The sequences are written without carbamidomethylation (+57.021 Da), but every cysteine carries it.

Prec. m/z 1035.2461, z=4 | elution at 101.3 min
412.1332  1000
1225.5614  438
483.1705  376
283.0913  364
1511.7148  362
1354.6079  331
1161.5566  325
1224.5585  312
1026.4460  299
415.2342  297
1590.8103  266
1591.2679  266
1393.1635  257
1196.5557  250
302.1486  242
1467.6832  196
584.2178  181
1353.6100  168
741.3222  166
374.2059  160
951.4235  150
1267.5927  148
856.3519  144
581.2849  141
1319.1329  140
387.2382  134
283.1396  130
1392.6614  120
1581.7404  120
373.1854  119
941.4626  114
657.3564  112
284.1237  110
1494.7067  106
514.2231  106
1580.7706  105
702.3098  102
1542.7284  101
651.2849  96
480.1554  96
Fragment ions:
mz,ion
284.1237,b3
514.2231,y4
581.2849,y10^2
651.2849,y5
951.4235,y8
1161.5566,y10
1319.1329,y23^2
1392.6614,y24^2
1393.1635,y24^2+i
1494.7067,y13
1581.7404,y28-18^2
Assignment: EGPEATPYLPN[+0.9840]AIFTTNPFVRPDDYGIPITAQHHDDK
Confidence: 35%

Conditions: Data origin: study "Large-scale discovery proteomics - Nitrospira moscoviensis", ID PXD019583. Derived from Nitrospira moscoviensis. Conditions of this sample: run type: fraction series; strain: M-1; genome: NZ_CP011801.1; material: cells; medium: NOB mineral salts medium with nitrite; setting: membrane bioreactor, steady state; extract: soluble protein fraction, high pH reversed-phase fractionated; fraction: high pH fraction 6. Digestion of the proteins employed trypsin. The instrument was Q Exactive.